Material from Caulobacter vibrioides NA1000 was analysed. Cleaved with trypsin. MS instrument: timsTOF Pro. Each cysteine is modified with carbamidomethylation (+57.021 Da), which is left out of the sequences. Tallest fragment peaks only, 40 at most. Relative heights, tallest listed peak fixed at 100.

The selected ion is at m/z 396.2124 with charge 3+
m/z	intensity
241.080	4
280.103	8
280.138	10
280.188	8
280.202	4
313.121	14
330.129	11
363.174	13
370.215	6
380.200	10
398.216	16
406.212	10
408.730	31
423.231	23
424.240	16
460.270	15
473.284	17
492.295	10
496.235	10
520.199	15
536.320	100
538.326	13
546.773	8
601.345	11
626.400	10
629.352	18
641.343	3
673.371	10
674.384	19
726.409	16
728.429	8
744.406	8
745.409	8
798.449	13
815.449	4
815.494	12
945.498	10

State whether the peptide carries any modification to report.
Nope.

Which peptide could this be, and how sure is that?
LEEAAHIFTR
Est. probability: 99%

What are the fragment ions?
m/z 280.138: internal AAH
m/z 330.129: internal EEA
m/z 398.216: internal HIF
m/z 406.212: y3-NH3
m/z 423.231: y3
m/z 496.235: b5-H2O
m/z 536.320: y4
m/z 673.371: y5
m/z 726.409: y6-H2O
m/z 744.406: y6
m/z 815.449: y7